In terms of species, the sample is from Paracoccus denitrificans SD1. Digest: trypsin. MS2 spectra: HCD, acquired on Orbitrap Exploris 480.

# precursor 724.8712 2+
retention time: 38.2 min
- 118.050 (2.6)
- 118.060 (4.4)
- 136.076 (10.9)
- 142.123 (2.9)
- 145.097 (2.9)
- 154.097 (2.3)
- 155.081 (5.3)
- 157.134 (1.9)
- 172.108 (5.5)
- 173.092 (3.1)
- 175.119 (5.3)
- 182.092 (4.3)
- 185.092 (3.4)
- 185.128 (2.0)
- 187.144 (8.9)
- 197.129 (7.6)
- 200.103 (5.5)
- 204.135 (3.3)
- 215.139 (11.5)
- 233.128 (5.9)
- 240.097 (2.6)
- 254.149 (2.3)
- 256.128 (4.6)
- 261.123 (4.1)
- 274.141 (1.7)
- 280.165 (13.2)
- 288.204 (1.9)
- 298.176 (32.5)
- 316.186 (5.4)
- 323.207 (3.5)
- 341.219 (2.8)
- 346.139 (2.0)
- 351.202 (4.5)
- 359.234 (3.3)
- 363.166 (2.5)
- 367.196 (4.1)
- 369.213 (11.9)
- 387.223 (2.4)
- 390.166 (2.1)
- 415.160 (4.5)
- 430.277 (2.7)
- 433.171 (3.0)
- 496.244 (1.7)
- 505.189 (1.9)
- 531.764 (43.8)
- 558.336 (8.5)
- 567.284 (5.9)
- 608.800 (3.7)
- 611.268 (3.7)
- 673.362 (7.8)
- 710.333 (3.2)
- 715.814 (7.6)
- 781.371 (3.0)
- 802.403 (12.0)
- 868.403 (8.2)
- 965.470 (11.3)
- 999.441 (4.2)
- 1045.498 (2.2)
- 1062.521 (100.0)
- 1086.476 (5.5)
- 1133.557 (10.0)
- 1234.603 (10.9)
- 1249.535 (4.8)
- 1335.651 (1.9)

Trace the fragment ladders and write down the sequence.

Precursor: m/z 724.8712; charge: 2+; neutral mass: 1447.728 Da.

y fragments, read from the C-terminus, starting with one water and one proton (19.018):
y1 175.119: +156.101 = R
y2 288.204: +113.085 = L/I
y4 430.277: +142.073 = maybe A + A
y5 558.336: +128.059 = Q
y6 673.362: +115.026 = D
y7 802.403: +129.041 = E
y8 965.470: +163.067 = Y
y9 1062.521: +97.051 = P
y10 1133.557: +71.036 = A
y11 1234.603: +101.046 = T
y12 1335.651: +101.048 = T
From the final y ion to the whole peptide (MH+): 113.08 = L/I

In the b series, reading runs from the N-terminus and begins at a proton (1.007):
b2 215.139: +214.132 = a mass that would fit L/I + T
b3 316.186: +101.047 = T
b4 387.223: +71.037 = A

Reading, N- to C-terminus: LTTAPYEDQ[gap 142.073]LR (unresolved stretches are given as masses). L = Leu or Ile.

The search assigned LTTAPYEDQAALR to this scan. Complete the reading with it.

AA accounts for the 142.073 gap (calc. 142.074).
Its calculated mass is 1447.731 Da, and the precursor gives 1447.728.

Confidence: 99%
Assigned peaks:
* 136.076 = immonium Y
* 145.097 = int. TA-CO
* 155.081 = int. TA-H2O
* 157.134 = int. AL-CO
* 173.092 = int. TA
* 175.119 = y1
* 185.128 = int. AL
* 187.144 = a2
* 197.129 = b2-H2O
* 215.139 = b2
* 233.128 = int. PY-CO
* 256.128 = int. TTA-H2O
* 261.123 = int. PY
* 274.141 = int. TTA
* 288.204 = y2
* 298.176 = b3-H2O
* 316.186 = b3
* 369.213 = b4-H2O
* 387.223 = b4
* 390.166 = int. PYE
* 430.277 = y4
* 505.189 = int. PYED
* 531.764 = y9²⁺
* 558.336 = y5
* 567.284 = y10²⁺
* 608.800 = y11-H2O²⁺
* 673.362 = y6
* 802.403 = y7
* 965.470 = y8
* 1045.498 = y9-NH3
* 1062.521 = y9
* 1133.557 = y10
* 1234.603 = y11
* 1335.651 = y12
Another precursor seems to contribute: QAYSMSAVDEYGK, 2+, precursor 724.82. Ions: b2 200.103, y2 204.135, b3 363.166, y3 367.196, y5 611.268, y6 710.333, y7 781.371, y8 868.403, y9 999.441, y10 1086.476, y11 1249.535